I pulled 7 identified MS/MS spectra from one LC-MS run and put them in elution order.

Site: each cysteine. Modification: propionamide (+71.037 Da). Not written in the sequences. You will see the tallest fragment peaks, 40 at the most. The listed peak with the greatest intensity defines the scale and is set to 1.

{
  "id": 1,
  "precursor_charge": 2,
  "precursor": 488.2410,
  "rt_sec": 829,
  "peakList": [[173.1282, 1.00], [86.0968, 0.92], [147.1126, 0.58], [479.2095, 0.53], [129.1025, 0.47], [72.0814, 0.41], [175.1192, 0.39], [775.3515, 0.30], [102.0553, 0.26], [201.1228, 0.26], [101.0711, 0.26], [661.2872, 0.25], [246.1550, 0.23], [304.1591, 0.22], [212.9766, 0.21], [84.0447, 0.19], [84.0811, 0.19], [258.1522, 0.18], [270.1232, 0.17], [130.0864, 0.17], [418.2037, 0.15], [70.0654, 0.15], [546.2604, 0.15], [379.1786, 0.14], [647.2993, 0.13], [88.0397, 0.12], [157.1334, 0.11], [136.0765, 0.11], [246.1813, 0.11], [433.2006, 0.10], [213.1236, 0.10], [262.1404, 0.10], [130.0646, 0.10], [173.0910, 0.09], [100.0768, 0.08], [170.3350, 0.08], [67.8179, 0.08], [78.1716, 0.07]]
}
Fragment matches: 175.1192: y1; 304.1591: y2; 433.2006: y3; 647.2993: y5; 775.3515: y6; 201.1228: b2; 379.1786: y6-H2O²⁺; 173.1282: a2; 72.0814: immonium V; 84.0447: immonium E-H2O; 88.0397: immonium D; 101.0711: immonium Q; 102.0553: immonium E
Rank 1: TVQDVEER
Confidence: secure
Alternatives: -
Precursor mass error: +0.6 ppm
Residues whose order the peaks leave open: T1-V2, D4-V5

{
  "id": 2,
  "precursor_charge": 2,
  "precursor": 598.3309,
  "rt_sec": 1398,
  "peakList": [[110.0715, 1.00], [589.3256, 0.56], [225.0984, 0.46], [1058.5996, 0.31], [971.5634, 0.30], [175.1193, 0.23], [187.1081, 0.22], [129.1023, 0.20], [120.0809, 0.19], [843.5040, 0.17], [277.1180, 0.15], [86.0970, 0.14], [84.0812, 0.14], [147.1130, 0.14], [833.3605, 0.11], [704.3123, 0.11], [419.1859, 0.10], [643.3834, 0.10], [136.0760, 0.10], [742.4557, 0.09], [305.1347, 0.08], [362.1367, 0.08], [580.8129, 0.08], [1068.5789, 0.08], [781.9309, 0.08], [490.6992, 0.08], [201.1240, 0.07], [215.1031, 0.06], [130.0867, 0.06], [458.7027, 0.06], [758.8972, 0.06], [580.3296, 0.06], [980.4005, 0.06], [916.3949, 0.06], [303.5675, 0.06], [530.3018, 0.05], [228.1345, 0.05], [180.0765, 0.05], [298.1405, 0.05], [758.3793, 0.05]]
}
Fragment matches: 175.1193: y1; 530.3018: y4; 643.3834: y5; 742.4557: y6; 843.5040: y7; 971.5634: y8; 1058.5996: y9; 225.0984: b2; 589.3256: parent-H2O²⁺; 201.1240: internal TV; 228.1345: internal LN; 86.0970: immonium L/I; 110.0715: immonium H
Rank 1: HSQTVLNQLR
Confidence: secure
Alternatives: -
Precursor mass error: +0.3 ppm
Protein match: Epidermal growth factor receptor kinase substrate 8-like protein 2 (EPS8L2, G5E5T1)
Residues whose order the peaks leave open: N7-L9
Probable co-eluting peptide: DVM[Oxidation]EDAVEDR [z=2] - 215.1031: b2; 362.1367: b3; 419.1859: y3; 833.3605: y7; 980.4005: y8

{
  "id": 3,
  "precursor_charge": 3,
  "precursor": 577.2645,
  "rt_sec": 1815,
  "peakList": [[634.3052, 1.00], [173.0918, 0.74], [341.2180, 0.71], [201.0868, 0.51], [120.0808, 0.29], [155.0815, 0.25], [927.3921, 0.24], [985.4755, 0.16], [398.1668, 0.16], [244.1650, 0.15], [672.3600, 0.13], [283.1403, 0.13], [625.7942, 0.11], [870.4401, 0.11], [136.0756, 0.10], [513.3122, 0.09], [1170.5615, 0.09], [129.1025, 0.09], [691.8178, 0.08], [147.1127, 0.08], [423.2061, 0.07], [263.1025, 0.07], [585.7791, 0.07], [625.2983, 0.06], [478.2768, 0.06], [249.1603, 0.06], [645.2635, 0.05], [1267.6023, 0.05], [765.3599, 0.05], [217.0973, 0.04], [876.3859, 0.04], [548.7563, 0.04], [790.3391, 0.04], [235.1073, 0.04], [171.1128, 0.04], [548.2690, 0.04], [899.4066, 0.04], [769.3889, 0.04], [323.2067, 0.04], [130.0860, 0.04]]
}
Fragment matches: 147.1127: y1; 244.1650: y2; 341.2180: y3; 171.1128: y3²⁺; 478.2768: y4; 870.4401: y7; 985.4755: y8; 1170.5615: y10; 585.7791: y10²⁺; 1267.6023: y11; 634.3052: y11²⁺; 691.8178: y12²⁺; 765.3599: y13²⁺; 201.0868: b2; 129.1025: y1-H2O; 130.0860: y1-NH3; 323.2067: y3-H2O; 548.2690: y9-H2O²⁺; 548.7563: y9-NH3²⁺; 625.2983: y11-H2O²⁺; 625.7942: y11-NH3²⁺; 173.0918: a2; 155.0815: internal PG; 235.1073: internal FD-CO; 263.1025: internal FD; 283.1403: internal PGQ; 398.1668: internal DPGQ; 120.0808: immonium F; 136.0756: immonium Y
Rank 1: AEFDPGQDTYQHPPK
Confidence: secure
Alternatives: -
Precursor mass error: -1.6 ppm
Protein match: Aconitate hydratase, mitochondrial (ACO2, P20004)
Residues whose order the peaks leave open: A1-E2, G6-Q7, T9-Q11

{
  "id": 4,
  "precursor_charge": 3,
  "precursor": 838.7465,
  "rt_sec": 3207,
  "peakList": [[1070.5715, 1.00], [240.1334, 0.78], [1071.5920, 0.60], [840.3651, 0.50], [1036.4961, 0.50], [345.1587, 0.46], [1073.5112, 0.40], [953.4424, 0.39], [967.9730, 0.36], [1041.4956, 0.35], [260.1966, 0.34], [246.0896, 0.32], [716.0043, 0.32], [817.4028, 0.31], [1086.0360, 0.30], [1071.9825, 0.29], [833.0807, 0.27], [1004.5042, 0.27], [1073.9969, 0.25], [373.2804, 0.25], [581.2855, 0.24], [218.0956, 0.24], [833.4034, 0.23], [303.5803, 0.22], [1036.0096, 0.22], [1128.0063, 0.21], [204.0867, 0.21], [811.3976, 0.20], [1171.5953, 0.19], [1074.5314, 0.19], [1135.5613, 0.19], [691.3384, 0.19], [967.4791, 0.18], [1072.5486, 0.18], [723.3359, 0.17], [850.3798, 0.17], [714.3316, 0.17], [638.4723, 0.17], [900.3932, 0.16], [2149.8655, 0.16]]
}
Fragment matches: 260.1966: y2; 373.2804: y3; 1070.5715: y9; 967.4791: y17²⁺; 1036.0096: y18²⁺; 246.0896: b2; 345.1587: b3; 581.2855: b5; 840.3651: b8; 953.4424: b9; 218.0956: a2; 967.9730: y17²⁺ 13C
Rank 1: ACVVHGSDLKDM[Oxidation]TPEQLDDILK
Confidence: probable
Alternatives: -
Precursor mass error: +1.4 ppm
Protein match: Sodium/potassium-transporting ATPase subunit alpha-1 (ATP1A1, Q08DA1)
Residues whose order the peaks leave open: A1-C2, G6-D8, K10-T13, P14-D19, L21-K22

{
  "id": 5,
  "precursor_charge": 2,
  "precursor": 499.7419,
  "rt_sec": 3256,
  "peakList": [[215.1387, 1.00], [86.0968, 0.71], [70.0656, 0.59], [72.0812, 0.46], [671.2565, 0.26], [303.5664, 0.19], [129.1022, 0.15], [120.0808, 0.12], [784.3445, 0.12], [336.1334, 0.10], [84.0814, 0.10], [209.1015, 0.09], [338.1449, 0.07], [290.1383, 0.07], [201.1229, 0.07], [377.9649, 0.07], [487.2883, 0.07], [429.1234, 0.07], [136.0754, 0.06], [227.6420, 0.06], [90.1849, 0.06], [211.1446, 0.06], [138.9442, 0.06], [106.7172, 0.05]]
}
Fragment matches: 215.1387: y2; 209.1015: b2; 338.1449: b3; 671.2565: b5; 336.1334: b5²⁺; 784.3445: b6; 211.1446: internal LP; 70.0656: immonium P; 72.0812: immonium V; 86.0968: immonium L/I
Rank 1: AHEWM[Oxidation]LPV
Confidence: secure
Alternatives: -
Precursor mass error: +0.1 ppm
Protein match: Branched-chain-amino-acid aminotransferase, mitochondrial (BCAT2, Q5EA40)
Residues whose order the peaks leave open: A1-H2, W4-M5, P7-V8

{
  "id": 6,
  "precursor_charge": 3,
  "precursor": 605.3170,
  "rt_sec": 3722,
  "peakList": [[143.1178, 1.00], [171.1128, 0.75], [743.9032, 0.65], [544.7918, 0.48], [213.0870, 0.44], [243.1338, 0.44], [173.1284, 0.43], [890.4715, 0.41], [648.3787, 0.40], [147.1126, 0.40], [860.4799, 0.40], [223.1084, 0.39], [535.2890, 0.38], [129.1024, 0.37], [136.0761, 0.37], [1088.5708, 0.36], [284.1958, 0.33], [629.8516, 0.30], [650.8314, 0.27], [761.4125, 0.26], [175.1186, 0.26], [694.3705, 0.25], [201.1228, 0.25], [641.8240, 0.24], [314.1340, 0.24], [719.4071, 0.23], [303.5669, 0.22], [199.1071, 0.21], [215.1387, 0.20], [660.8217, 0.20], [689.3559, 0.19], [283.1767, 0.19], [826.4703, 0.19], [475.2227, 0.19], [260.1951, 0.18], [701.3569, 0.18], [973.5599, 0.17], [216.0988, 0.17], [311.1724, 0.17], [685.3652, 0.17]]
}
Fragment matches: 147.1126: y1; 260.1951: y2; 535.2890: y4; 648.3787: y5; 719.4071: y6; 890.4715: y8; 1088.5708: y10; 544.7918: y10²⁺; 650.8314: y12²⁺; 701.3569: y13²⁺; 171.1128: b2; 284.1958: b3; 129.1024: y1-H2O; 826.4703: y8-CH4SO; 641.8240: y12-H2O²⁺; 143.1178: a2; 199.1071: internal TP; 213.0870: internal PD; 215.1387: internal LE-CO; 243.1338: internal LE; 314.1340: internal TPD
Rank 1: GLLETPDPTGNALM[Oxidation]QLK
Confidence: secure
Alternatives: -
Precursor mass error: +0.0 ppm
Protein match: Hydroxyproline dehydrogenase (PRODH2, A6QQ74)
Residues whose order the peaks leave open: G1-L2, P6-D7, P8-T9, G10-N11, M14-Q15

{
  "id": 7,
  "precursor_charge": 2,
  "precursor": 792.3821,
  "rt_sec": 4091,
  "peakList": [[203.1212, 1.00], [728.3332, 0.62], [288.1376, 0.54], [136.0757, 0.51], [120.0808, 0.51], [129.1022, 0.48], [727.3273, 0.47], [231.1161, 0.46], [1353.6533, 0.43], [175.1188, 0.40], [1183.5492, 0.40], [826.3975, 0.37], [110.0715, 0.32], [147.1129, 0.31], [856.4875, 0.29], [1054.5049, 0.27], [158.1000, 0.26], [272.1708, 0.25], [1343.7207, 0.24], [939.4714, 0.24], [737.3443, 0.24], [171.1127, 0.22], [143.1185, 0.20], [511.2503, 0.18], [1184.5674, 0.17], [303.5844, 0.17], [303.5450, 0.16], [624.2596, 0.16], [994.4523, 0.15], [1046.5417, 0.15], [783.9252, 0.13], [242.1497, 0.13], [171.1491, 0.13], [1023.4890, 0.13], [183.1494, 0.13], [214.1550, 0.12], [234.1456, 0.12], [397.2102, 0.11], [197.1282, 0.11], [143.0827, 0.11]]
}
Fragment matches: 147.1129: y1; 234.1456: y2; 397.2102: y3; 511.2503: y4; 727.3273: y6; 826.3975: y7; 939.4714: y8; 1054.5049: y9; 1183.5492: y10; 1353.6533: y12; 231.1161: b2; 288.1376: b3; 129.1022: y1-H2O; 203.1212: a2; 143.1185: internal GL-CO; 171.1127: internal GL; 136.0757: immonium Y
Rank 1: MVGLEDLVTDNYSK
Confidence: secure
Alternatives: -
Precursor mass error: -3.3 ppm
Protein match: FGGY carbohydrate kinase domain-containing protein (FGGY, A0AAA9TQQ4)
Residues whose order the peaks leave open: M1-V2, T9-D10

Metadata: The origin of the sample is Bos taurus. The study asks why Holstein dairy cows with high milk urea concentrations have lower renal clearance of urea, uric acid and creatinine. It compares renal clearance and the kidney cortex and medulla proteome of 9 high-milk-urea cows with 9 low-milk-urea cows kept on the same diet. Sample details: strain: German Holstein; material: kidney cortex and medulla; medium: total mixed ration, 15% crude protein. enzyme=trypsin. The instrument in this experiment was Q Exactive HF.